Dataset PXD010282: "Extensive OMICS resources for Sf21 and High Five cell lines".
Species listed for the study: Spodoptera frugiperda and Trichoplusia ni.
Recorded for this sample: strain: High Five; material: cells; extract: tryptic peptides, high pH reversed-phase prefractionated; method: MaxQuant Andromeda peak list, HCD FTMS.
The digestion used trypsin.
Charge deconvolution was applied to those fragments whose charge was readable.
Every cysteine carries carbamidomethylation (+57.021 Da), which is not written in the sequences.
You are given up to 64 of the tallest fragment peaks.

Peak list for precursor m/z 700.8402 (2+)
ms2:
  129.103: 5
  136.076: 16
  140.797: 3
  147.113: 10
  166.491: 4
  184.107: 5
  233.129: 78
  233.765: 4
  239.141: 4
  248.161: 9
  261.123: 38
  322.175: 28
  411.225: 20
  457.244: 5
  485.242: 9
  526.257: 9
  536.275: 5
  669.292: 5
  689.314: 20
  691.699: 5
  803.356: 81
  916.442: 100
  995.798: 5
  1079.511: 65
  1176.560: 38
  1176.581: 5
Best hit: (pyro)-QLPYLNYDYTK
Reliability: 99%
Other contenders: n/a
PTMs: cyclisation to pyroglutamate on the N-terminus | Chemical formula: C67H93N13O20 | Precursor mass error: -0.1 ppm | Intensity explained: 92% | Cleavages seen: 9 of 10 | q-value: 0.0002 | Stretches of unproven order: Q1-L2
Labelled peaks: 916.442 -> y7, 803.356 -> y6, 233.129 -> int. PY-CO, 1079.511 -> y8, 1176.560 -> y9, 261.123 -> int. PY, 322.175 -> b3, 411.225 -> y3, 689.314 -> y5, 136.076 -> Imm-Y, 147.113 -> y1, 248.161 -> y2, 485.242 -> b4, 526.257 -> y4, 129.103 -> y1-H2O, 457.244 -> a4